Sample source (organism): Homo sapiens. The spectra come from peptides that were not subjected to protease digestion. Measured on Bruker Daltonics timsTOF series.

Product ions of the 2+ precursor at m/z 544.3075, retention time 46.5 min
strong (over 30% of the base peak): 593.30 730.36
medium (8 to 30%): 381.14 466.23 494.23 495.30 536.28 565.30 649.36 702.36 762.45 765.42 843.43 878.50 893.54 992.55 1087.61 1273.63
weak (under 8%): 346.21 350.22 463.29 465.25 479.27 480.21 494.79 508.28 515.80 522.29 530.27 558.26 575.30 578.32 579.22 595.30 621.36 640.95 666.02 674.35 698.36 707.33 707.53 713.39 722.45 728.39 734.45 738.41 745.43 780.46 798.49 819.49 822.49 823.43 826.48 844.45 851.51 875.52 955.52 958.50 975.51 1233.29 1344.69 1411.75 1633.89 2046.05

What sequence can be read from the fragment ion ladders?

For precursor m/z 544.3075 and charge 2+: neutral mass 1086.600 Da.

From the N-terminus, the b series, with one proton (1.007) as its origin:
b 381.14: +380.13 = an unread stretch
b 494.23: +113.09 = L/I
b 593.30: +99.07 = V
b 730.36: +137.06 = H
b 843.43: +113.07 = L/I
Difference between MH+ less water and the last b ion: 226.17 = perhaps L/I + L/I

Combined: <gap 380.13>LVHL<gap 226.17>. These steps give only the mass of each gap. Each L may be isoleucine.

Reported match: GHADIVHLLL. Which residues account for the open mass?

GHAD weighs 380.144, for the gap of 380.13.
LL weighs 226.168, for the gap of 226.17.
Total: 1086.619 Da calculated, 1086.600 Da from the precursor.

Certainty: good
Peak assignments:
int IVH: 350.22
b4+: 381.14
int IVHL: 463.29
int DIVH: 465.25
a5+: 466.23
b5+: 494.23
y9++: 515.80
a6+: 565.30
b6-H2O+: 575.30
b6+: 593.30
a7+: 702.36
b7+: 730.36
y7+: 822.49
b8+: 843.43
y8-H2O+: 875.52
y8+: 893.54
p+: 1087.61